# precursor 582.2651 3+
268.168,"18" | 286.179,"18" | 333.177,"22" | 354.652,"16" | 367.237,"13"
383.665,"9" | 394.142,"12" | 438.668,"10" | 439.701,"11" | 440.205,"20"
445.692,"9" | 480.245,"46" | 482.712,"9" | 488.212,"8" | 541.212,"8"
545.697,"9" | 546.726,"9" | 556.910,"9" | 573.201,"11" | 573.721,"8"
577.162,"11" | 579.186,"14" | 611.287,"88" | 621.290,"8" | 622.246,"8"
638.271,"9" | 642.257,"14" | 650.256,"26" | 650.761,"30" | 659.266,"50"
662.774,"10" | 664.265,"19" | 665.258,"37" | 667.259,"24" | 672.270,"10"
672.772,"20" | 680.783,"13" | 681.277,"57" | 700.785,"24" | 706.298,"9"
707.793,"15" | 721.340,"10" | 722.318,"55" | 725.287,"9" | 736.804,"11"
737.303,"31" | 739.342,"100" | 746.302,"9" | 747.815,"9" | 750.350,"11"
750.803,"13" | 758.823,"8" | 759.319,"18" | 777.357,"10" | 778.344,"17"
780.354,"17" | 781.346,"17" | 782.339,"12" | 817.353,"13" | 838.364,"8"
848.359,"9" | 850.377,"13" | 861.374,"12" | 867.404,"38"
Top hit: ALTVPELTQQMFDAK, carrying an iron(III) ion in place of three protons (+52.911 Da) at an undetermined site
How sure: highly likely
Alternative assignments: none in contention
Fragment ions: 333.177 y3; 480.245 y4; 611.287 y5; 739.342 y6; 867.404 y7; 680.783 y11++; 286.179 b3; 721.340 y6-H2O; 722.318 y6-NH3; 850.377 y7-NH3; 672.270 y11-NH3++; 268.168 b3-H2O; 367.237 b4-H2O; 759.319 b7-H2O; 394.142 MFD internal

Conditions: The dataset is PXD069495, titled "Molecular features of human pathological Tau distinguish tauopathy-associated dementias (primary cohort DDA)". This sample is of Homo sapiens origin. Conditions of this sample: material: cerebral cortex; clinical group: chronic traumatic encephalopathy; extract: sarkosyl-insoluble fraction. Peptides were generated by digestion with trypsin. Instrument | timsTOF Pro.